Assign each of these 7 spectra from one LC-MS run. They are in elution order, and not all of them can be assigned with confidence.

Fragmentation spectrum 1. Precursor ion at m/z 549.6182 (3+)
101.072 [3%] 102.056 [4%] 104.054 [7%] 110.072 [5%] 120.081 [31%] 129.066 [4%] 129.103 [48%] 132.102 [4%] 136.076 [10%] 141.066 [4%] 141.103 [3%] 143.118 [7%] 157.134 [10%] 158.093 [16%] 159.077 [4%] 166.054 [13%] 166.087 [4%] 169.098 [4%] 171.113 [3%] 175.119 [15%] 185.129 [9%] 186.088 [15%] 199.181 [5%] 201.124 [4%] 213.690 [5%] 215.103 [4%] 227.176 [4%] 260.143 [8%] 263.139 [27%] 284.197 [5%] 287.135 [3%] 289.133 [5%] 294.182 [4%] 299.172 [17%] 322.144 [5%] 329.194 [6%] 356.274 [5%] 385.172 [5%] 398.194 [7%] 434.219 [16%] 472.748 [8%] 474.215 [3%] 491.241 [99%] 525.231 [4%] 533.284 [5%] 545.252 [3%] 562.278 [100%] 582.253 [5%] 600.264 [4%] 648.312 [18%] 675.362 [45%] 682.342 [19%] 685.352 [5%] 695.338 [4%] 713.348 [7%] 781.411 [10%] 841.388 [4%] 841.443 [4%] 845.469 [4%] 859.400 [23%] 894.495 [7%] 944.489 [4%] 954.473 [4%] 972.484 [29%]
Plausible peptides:
- MKPASEGTGIIAGGAMR, probability 98%
Mods: none
Molecular formula: C68H119N21O22S2
Intensity explained: 64%
Matched peaks: 562.278 is y(6), 491.241 is y(5), 675.362 is y(7), 972.484 is b(10), 859.400 is b(9), 299.172 is int IAGG, 434.219 is y(4), 158.093 is y(1)-NH3, 175.119 is y(1), 186.088 is int AGG, 157.134 is int IA-CO, 185.129 is int IA, 260.143 is b(2), 104.054 is imm(M), 143.118 is int GI-CO, 284.197 is int GII, 289.133 is y(2)-NH3, 685.352 is y(15)-H2O^2, 199.181 is int II-CO, 385.172 is int PASE, 159.077 is int AS, 227.176 is int II, 845.469 is y(9), 102.056 is imm(E), 841.388 is b(9)-H2O, 141.066 is int AS-H2O, 954.473 is b(10)-H2O, 169.098 is int PA, 944.489 is a(10), 129.066 is int AG, 545.252 is y(6)-NH3, 141.103 is int PA-CO, 474.215 is y(5)-NH3, 101.072 is int AG-CO, 171.113 is int GI

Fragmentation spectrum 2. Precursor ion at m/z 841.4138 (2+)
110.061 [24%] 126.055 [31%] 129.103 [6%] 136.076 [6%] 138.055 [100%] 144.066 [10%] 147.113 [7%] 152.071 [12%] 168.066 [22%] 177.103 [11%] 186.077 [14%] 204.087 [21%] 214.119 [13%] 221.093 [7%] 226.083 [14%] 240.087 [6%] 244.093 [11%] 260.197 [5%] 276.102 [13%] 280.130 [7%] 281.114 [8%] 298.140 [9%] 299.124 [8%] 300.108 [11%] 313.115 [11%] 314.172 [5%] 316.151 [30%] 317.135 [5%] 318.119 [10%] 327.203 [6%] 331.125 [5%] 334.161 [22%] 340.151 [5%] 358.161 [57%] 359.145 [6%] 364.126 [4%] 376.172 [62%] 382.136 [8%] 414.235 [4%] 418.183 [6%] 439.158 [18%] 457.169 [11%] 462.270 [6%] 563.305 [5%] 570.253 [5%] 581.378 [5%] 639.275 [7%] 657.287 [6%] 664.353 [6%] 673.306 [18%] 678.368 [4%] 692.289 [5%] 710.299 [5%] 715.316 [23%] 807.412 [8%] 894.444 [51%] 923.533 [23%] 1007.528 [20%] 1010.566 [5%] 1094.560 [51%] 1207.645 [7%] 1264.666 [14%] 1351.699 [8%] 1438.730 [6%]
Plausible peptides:
- ENSSGLSISETSTEIK, probability 35%
- ENSSGLSISETTSEIK, probability 25%
- ENSSGLSISE[Methyl]TSSEIK, probability 25%
More than one sequence is compatible with the scan.
Matched peaks under the best match: 894.444 is y(8), 1094.560 is y(10), 1007.528 is y(9), 1264.666 is y(12), 226.083 is b(2)-H2O, 313.115 is b(3)-H2O, 457.169 is b(5)-H2O, 244.093 is b(2), 807.412 is y(7), 1351.699 is y(13), 1207.645 is y(11), 147.113 is y(1), 1438.730 is y(14), 129.103 is y(1)-H2O, 657.287 is b(7)-H2O, 570.253 is b(6)-H2O, 331.125 is b(3), 260.197 is y(2), 678.368 is y(6)

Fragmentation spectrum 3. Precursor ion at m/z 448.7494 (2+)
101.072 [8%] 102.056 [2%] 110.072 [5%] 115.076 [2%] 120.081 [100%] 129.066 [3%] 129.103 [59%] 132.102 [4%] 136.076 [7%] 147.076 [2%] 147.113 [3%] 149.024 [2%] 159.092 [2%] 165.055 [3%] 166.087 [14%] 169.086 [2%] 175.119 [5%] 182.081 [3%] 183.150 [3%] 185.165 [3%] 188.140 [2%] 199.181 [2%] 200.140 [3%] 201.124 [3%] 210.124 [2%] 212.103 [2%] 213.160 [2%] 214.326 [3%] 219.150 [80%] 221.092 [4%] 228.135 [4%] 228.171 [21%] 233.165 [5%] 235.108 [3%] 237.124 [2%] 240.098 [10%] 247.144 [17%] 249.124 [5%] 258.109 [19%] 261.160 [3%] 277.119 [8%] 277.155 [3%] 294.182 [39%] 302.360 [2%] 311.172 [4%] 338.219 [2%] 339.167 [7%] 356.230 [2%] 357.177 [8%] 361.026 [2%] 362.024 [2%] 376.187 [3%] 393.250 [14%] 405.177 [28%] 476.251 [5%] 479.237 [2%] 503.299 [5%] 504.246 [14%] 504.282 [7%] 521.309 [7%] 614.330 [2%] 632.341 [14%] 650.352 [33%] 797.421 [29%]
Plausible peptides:
- VFEQVKF, probability 99%
Mods: none
Molecular formula: C44H65N9O11
Intensity explained: 77%
Matched peaks: 120.081 is imm(F), 219.150 is a(2), 294.182 is y(2), 650.352 is y(5), 797.421 is y(6), 405.177 is int FEQ, 228.171 is int VK, 258.109 is int EQ, 247.144 is b(2), 504.246 is b(4), 166.087 is y(1), 632.341 is y(5)-H2O, 393.250 is y(3), 240.098 is int EQ-H2O, 357.177 is int EQV, 101.072 is imm(Q), 277.119 is int FE, 521.309 is y(4), 339.167 is int EQV-H2O, 504.282 is y(4)-NH3, 249.124 is int FE-CO, 503.299 is y(4)-H2O, 476.251 is a(4), 228.135 is int QV, 200.140 is int QV-CO, 277.155 is y(2)-NH3, 376.187 is b(3), 261.160 is y(4)^2, 102.056 is imm(E), 356.230 is int QVK

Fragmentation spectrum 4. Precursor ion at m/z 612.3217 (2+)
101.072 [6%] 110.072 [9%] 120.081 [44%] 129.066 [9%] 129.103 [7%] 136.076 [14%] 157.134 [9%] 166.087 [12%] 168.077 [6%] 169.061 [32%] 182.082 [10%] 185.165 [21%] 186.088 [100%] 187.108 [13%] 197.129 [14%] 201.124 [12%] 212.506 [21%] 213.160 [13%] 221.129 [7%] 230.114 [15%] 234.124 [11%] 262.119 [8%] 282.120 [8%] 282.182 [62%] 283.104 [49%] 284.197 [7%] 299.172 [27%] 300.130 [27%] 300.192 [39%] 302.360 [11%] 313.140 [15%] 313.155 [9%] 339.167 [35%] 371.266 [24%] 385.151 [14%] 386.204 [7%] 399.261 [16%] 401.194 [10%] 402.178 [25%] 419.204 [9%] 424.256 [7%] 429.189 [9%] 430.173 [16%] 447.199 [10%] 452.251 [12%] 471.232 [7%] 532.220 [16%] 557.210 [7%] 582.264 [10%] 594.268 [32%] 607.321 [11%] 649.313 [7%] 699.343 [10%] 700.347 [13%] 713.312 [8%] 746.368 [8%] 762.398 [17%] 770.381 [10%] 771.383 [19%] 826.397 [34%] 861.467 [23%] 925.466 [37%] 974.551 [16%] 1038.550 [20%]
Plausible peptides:
- GQIVIRPMM[Oxidation]Y, probability 60%
- GQIVIRPM[Oxidation]MY, probability 40%
Positional isomers that this scan does not fully resolve.
Matched peaks under the best match: 186.088 is b(2), 925.466 is y(7), 826.397 is y(6), 169.061 is b(2)-NH3, 299.172 is b(3), 861.467 is y(7)-CH4SO, 1038.550 is y(8), 762.398 is y(6)-CH4SO, 974.551 is y(8)-CH4SO, 136.076 is imm(Y), 182.082 is y(1), 713.312 is y(5), 557.210 is y(4), 649.313 is y(5)-CH4SO, 101.072 is imm(Q), 168.077 is b(2)-H2O

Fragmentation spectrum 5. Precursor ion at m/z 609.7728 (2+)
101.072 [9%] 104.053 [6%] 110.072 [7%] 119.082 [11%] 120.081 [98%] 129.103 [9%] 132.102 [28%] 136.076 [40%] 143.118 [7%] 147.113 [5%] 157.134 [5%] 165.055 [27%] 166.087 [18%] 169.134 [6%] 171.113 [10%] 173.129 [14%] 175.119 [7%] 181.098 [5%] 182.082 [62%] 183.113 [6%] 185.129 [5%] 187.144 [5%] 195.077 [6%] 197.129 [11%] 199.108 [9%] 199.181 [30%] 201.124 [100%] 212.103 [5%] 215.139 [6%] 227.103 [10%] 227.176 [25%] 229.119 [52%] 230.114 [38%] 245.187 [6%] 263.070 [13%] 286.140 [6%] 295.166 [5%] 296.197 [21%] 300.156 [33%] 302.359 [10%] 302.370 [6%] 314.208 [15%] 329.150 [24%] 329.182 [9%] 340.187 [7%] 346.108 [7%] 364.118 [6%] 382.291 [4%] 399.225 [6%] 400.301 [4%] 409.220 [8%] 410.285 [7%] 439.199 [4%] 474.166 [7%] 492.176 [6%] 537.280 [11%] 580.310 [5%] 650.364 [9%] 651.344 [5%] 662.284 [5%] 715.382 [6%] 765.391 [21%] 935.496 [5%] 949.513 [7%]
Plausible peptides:
- DLAVDM[Oxidation]TQFY, probability 99%
Mods: oxidation on M6
Molecular formula: C54H79N11O19S
Intensity explained: 56%
Matched peaks: 201.124 is a(2), 120.081 is imm(F), 182.082 is y(1), 229.119 is b(2), 136.076 is imm(Y), 230.114 is int TQ, 300.156 is b(3), 329.150 is y(2), 263.070 is int DM[Oxidation], 171.113 is int AV, 101.072 is imm(Q), 346.108 is int DM[Oxidation]T-H2O, 143.118 is int AV-CO, 286.140 is int AVD, 364.118 is int DM[Oxidation]T, 492.176 is int DM[Oxidation]TQ, 104.053 is imm(M), 399.225 is b(4), 185.129 is int LA, 212.103 is int TQ-H2O, 157.134 is int LA-CO, 439.199 is y(3)-H2O

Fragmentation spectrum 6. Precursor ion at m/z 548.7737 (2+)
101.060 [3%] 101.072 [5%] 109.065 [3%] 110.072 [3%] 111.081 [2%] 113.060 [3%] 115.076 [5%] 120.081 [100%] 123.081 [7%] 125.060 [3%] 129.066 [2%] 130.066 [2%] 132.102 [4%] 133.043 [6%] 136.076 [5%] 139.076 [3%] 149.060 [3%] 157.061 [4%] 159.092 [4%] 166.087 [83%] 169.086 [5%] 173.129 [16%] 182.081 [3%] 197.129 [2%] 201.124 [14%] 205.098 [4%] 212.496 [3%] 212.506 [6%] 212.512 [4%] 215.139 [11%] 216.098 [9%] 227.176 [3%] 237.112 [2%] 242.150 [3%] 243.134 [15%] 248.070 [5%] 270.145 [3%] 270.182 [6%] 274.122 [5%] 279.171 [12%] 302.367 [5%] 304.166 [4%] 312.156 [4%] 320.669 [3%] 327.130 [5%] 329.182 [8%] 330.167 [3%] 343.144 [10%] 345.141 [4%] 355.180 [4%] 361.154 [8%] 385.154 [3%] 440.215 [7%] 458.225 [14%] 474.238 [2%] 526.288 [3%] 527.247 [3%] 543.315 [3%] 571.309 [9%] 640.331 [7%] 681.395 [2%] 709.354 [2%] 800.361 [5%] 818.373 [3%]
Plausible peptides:
- LESQLC[Carbamidomethyl]SLF, probability 99%
Mods: carbamidomethylation on C6
Molecular formula: C48H77N11O16S
Intensity explained: 73%
Matched peaks: 120.081 is imm(F), 166.087 is y(1), 173.129 is int SL-CO, 243.134 is b(2), 201.124 is int SL, 458.225 is b(4), 279.171 is y(2), 215.139 is a(2), 343.144 is int LC[Carbamidomethyl]S-H2O, 216.098 is int SQ, 571.309 is b(5), 361.154 is int LC[Carbamidomethyl]S, 329.182 is int SQL, 440.215 is b(4)-H2O, 133.043 is imm(C(cam)), 327.130 is int ESQ-H2O, 800.361 is b(7)-H2O, 274.122 is int LC[Carbamidomethyl], 101.072 is imm(Q), 248.070 is int C[Carbamidomethyl]S, 312.156 is b(3)-H2O, 345.141 is int ESQ, 330.167 is b(3), 242.150 is int QL, 818.373 is b(7), 543.315 is a(5), 474.238 is int LC[Carbamidomethyl]SL

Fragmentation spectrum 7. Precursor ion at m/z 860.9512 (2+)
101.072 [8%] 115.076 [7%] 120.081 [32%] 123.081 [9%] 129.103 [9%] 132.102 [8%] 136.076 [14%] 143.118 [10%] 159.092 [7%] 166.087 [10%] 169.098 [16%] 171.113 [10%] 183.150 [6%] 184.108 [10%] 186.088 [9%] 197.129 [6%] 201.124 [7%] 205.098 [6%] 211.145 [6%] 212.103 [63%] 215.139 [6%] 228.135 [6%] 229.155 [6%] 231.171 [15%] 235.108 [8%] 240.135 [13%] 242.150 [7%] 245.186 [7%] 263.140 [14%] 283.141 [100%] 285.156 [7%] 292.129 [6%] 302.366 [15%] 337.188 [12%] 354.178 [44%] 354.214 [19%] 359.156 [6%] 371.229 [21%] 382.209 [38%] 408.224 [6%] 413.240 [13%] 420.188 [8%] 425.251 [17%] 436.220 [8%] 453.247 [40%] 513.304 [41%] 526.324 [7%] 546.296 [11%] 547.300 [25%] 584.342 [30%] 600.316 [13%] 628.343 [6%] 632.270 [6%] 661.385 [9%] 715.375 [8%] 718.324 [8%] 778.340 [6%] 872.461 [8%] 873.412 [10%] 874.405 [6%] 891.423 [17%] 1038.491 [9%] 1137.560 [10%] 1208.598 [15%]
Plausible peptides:
- FSGQTEQIFVAPNAVL, probability 99%
Mods: none
Molecular formula: C79H121N19O24
Intensity explained: 45%
Matched peaks: 283.141 is int APN, 354.178 is int APNA, 513.304 is y(5), 382.209 is int VAPN, 120.081 is imm(F), 584.342 is y(6), 891.423 is b(8), 1208.598 is b(11), 231.171 is y(2), 1137.560 is b(10), 873.412 is b(8)-H2O, 1038.491 is b(9), 132.102 is y(1), 420.188 is b(4), 235.108 is b(2), 101.072 is imm(Q), 285.156 is int NAV, 632.270 is b(6)-H2O, 778.340 is b(7), 292.129 is b(3), 359.156 is int QTE

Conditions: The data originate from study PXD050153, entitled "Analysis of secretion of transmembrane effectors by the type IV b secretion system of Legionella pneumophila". Organism: Legionella pneumophila. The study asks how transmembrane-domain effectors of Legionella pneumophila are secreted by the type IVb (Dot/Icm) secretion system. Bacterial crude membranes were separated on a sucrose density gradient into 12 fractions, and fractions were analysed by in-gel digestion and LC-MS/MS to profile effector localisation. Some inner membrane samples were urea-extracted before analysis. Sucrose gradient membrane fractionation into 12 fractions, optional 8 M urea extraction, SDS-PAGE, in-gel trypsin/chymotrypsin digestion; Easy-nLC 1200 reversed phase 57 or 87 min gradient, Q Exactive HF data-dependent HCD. Cleavage enzyme: trypsin. The data were collected using HCD fragmentation.